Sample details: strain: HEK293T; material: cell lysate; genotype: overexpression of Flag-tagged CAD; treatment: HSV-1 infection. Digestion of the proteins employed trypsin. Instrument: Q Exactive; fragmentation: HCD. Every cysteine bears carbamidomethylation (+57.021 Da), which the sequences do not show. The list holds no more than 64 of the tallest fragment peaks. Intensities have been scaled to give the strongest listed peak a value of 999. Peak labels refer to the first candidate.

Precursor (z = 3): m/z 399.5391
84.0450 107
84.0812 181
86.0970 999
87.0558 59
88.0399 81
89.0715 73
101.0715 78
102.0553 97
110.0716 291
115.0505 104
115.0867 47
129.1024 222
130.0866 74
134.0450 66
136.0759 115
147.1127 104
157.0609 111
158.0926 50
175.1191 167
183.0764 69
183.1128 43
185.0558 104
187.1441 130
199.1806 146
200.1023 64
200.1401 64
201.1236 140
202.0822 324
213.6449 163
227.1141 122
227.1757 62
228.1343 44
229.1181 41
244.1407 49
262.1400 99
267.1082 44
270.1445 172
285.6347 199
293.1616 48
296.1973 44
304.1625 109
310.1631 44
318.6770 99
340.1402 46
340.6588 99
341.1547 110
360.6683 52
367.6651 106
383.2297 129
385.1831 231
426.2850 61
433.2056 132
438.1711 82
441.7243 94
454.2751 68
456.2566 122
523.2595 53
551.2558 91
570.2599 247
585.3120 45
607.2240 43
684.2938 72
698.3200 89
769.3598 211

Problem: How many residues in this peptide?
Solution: The peptide is 10 residues long.

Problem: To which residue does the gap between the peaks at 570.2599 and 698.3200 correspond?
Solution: The residue mass of glutamine (Q) is 128.0586, which matches the gap of 128.0601.

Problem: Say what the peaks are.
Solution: 84.0450: imm. E-H2O, 86.0970: imm. L/I, 87.0558: imm. N, 101.0715: imm. Q, 102.0553: imm. E, 110.0716: imm. H, 158.0926: y1-NH3, 175.1191: y1, 185.0558: b2-NH3, 199.1806: LI-CO internal, 200.1023: AQ internal, 200.1401: NL-CO internal, 202.0822: b2, 227.1757: LI internal, 228.1343: NL internal, 267.1082: HE internal, 285.6347: y4++, 304.1625: y2, 340.6588: y5-H2O++, 341.1547: y5-NH3++, 385.1831: y6++, 433.2056: y3, 441.7243: y7++, 570.2599: y4, 698.3200: y5, 769.3598: y6

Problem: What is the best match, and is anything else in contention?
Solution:
  SNLIAQHEER - secure

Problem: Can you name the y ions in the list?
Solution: y1, y2, y3, y4, y5, y6 and y7.

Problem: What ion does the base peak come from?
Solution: The ion at m/z 86.0970 is imm. L/I, corresponding to the immonium ion of leucine or isoleucine.